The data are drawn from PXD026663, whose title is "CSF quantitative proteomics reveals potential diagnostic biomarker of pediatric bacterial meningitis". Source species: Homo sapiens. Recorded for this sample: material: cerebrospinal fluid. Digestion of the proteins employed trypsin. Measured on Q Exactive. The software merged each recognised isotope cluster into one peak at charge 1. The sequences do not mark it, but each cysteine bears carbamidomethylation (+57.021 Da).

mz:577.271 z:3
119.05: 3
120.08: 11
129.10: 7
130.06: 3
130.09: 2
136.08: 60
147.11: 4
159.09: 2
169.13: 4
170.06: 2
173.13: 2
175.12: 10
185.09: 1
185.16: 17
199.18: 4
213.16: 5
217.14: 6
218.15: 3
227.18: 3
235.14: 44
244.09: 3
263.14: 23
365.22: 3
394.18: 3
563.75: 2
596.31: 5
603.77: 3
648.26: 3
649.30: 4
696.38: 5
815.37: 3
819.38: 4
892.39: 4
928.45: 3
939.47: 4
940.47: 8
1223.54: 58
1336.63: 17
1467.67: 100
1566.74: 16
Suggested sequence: YVMLPVADQDQCIR plus a sodium ion in place of a proton (+21.982 Da), site not determined (prob. 0.40)
Neutral mass: 1728.791 Da
Fragment assignments:
  136.08 immonium Y
  175.12 y1
  235.14 a2
  244.09 int. DQ
  263.14 b2
  394.18 b3
  563.75 y9^2
  603.77 y10-NH3^2
  648.26 int. PVADQD(na)
  1223.54 y10
  1336.63 y11
  1467.67 y12
  1566.74 y13